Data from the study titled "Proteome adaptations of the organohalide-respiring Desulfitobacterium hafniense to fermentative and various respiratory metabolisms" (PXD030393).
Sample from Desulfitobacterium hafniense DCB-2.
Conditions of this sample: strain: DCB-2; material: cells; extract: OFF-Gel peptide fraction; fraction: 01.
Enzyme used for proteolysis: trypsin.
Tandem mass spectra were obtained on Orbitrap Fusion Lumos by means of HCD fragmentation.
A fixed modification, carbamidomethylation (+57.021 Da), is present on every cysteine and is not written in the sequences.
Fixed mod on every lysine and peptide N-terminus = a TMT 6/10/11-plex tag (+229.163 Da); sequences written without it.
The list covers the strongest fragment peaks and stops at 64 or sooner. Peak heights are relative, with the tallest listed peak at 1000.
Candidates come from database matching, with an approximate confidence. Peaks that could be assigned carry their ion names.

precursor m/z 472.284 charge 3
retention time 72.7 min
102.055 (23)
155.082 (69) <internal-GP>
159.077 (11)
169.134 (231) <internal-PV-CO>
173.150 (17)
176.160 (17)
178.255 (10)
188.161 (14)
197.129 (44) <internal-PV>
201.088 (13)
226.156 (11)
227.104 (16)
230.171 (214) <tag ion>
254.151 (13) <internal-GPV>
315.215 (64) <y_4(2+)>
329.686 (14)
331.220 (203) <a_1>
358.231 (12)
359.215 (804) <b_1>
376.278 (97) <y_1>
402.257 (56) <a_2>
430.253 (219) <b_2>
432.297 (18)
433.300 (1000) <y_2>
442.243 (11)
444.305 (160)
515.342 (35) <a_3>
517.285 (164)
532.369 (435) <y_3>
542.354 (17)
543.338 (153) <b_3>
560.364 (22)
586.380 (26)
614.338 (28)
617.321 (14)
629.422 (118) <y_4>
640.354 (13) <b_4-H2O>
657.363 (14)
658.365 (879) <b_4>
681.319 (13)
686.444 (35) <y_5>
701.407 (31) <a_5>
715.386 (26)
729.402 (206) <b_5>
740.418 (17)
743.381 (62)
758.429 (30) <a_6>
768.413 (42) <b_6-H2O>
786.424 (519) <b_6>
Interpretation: Q(+0.98)ALDAGPVGK (prob. 0.99)
Formula: C57[13C]8H109N13[15N]2O19 | Calculated monoisotopic mass: 1413.8233 Da | Explained intensity: 88% | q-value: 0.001 | Protein match: Major membrane immunogen, membrane-anchored lipoprotein (Dhaf_1503, B8FP30) | Position in protein: 157-166 | Organism: Desulfitobacterium hafniense | Neutral mass: 1413.830 Da